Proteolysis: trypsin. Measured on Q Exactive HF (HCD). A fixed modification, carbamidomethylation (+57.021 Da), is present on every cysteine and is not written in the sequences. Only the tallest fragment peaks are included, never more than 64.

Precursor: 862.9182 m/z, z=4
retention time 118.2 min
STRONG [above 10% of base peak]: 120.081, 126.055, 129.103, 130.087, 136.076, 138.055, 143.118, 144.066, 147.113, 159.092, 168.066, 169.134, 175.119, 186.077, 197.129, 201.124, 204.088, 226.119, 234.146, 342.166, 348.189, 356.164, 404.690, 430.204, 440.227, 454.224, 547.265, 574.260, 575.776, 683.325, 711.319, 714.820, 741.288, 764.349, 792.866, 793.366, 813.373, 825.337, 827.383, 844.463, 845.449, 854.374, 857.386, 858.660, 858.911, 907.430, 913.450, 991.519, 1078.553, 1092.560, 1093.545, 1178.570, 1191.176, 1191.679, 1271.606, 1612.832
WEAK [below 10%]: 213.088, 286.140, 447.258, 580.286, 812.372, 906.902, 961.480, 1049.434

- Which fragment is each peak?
  147.113 = y1+; 234.146 = y2+; 348.189 = y3+; 447.258 = y4+; 1092.560 = y10+; 961.480 = y18++; 1178.570 = y22++; 1271.606 = y23++; 913.450 = y25+++; 430.204 = b4+; 574.260 = b6+; 711.319 = b7+; 356.164 = b7++; 404.690 = b8++; 454.224 = b9++; 547.265 = b10++; 575.776 = b11++; 714.820 = b13++; 764.349 = b14++; 792.866 = b15++; 857.386 = b16++; 129.103 = y1-H2O+; 130.087 = y1-NH3+; 683.325 = a7+; 858.660 = precursor-NH3++++; 169.134 = int PV-CO; 197.129 = int PV; 286.140 = int VGE; 136.076 = immonium Y; 159.092 = immonium W; 793.366 = b15++ M+1; 858.911 = precursor-NH3++++ M+1

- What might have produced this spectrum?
  RTGDGSHPVWGYDVGEVATEDKTDTTNLVNSK (prob. 99%)

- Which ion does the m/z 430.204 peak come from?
  m/z 430.204, ion b4+, the first 4 residues (RTGD), charge 1+.

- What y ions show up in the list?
  y1, y2, y3, y4, y10, y18, y22, y23 and y25.

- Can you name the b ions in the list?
  b4, b6, b7, b8, b9, b10, b11, b13, b14, b15 and b16.